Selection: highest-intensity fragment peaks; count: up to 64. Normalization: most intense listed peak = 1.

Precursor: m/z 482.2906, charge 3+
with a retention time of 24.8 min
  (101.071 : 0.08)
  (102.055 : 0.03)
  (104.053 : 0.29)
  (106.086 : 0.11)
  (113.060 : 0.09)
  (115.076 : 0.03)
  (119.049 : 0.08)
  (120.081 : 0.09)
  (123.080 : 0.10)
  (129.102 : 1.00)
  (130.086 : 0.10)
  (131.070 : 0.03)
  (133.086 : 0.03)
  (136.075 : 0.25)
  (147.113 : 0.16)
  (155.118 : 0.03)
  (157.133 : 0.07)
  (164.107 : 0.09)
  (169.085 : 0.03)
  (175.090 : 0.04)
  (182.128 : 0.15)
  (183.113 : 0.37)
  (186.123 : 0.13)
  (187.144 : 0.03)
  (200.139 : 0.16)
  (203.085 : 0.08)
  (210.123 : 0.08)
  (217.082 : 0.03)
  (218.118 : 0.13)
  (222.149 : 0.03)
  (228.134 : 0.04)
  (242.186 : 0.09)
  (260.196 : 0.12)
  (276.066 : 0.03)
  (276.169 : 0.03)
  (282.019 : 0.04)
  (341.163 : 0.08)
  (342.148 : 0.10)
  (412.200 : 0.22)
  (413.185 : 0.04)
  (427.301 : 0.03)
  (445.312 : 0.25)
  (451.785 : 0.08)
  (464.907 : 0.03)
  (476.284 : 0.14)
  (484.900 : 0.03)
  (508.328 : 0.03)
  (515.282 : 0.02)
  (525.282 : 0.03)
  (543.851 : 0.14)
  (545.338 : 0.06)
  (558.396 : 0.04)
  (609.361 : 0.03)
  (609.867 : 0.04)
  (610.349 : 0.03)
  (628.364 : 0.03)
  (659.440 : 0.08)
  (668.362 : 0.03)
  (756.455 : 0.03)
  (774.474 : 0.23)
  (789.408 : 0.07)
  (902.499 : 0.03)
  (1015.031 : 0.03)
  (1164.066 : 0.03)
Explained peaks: [(101.071, "a1"), (104.053, "Imm-M"), (129.102, "y1-H2O"), (130.086, "y1-NH3"), (147.113, "y1"), (175.090, "internal MA-CO"), (186.123, "internal GK"), (200.139, "a2"), (203.085, "internal MA"), (210.123, "b2-H2O"), (217.082, "internal DT"), (228.134, "b2"), (242.186, "y2-H2O"), (260.196, "y2"), (341.163, "b3-H2O"), (342.148, "b3-NH3"), (412.200, "b4-H2O"), (413.185, "b4-NH3"), (427.301, "y4-H2O"), (445.312, "y4"), (451.785, "y8^2"), (476.284, "precursor-H2O^3"), (508.328, "y9^2"), (525.282, "b5-H2O"), (543.851, "y10^2"), (558.396, "y5"), (609.361, "y11^2"), (609.867, "y11^2+i"), (659.440, "y6"), (756.455, "y7-H2O"), (774.474, "y7")]
Top candidate: QVMALKDTIGKLK
Conf.: very strong
PTMs: none
Formula: C64H117N17O18S
Calculated mass: 1443.8483 Da
Matched intensity: 64%
Bonds covered: 10 of 12
From protein: Outer dense fiber protein 2 (ODF2, Q5BJF6)
Species: Homo sapiens

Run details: Biological source: Homo sapiens. Conditions of this sample: material: ejaculated spermatozoa. Proteolytic enzyme: trypsin. Method used for fragmentation: HCD.